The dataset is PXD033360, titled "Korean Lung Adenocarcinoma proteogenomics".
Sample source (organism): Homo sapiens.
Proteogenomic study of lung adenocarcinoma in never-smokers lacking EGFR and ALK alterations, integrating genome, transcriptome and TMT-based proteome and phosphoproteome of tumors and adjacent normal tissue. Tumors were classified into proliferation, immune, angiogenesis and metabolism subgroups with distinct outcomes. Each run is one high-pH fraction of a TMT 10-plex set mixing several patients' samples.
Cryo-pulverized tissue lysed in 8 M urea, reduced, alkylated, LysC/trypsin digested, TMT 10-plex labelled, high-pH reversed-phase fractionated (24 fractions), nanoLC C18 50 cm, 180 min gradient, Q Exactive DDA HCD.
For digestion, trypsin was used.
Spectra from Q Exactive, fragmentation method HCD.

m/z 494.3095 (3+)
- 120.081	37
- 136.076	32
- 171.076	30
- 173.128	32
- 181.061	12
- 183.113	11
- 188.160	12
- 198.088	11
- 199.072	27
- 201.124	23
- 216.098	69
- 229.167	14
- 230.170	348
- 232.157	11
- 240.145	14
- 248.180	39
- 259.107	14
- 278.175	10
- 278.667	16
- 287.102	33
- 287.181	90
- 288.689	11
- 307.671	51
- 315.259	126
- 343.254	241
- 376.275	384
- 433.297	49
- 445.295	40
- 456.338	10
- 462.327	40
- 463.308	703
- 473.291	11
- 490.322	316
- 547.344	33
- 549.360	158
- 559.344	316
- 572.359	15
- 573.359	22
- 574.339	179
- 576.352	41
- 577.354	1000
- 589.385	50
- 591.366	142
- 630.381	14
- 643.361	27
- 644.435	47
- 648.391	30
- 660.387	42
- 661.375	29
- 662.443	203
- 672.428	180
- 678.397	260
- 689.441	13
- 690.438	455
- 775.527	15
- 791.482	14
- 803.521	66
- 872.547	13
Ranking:
- (+229.16)-IFSILSQSK(+229.16) (99%)
PTMs: a TMT 6/10/11-plex tag on the N-terminus and a TMT 6/10/11-plex tag on K9
Elemental formula: C63[13C]8H119N13[15N]2O18
Calculated mass: 1479.9067 Da
Error: +0.0 ppm
Intensity explained: 89%
Backbone bonds with an ion: 8 of 8
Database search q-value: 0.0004
Protein's organism: Homo sapiens
Explained peaks: 577.35 = b3, 463.31 = y2, 690.44 = b4, 376.28 = y1, 230.17 = tag ion, 559.34 = b3-H2O, 490.32 = b2, 678.40 = y4, 343.25 = b1, 662.44 = a4, 672.43 = b4-H2O, 574.34 = y3-NH3, 549.36 = a3, 591.37 = y3, 315.26 = a1, 287.18 = y3-H2O++, 216.10 = internal SQ, 803.52 = b5, 660.39 = y4-H2O, 445.30 = y2-H2O, 462.33 = a2, 120.08 = F immonium, 173.13 = internal SI-CO, 661.38 = y4-NH3, 201.12 = internal SI, 573.36 = y3-H2O, 775.53 = a5, 791.48 = y5, 872.55 = b6-H2O, 183.11 = internal SI-H2O, 232.16 = y2++, 198.09 = internal SQ-H2O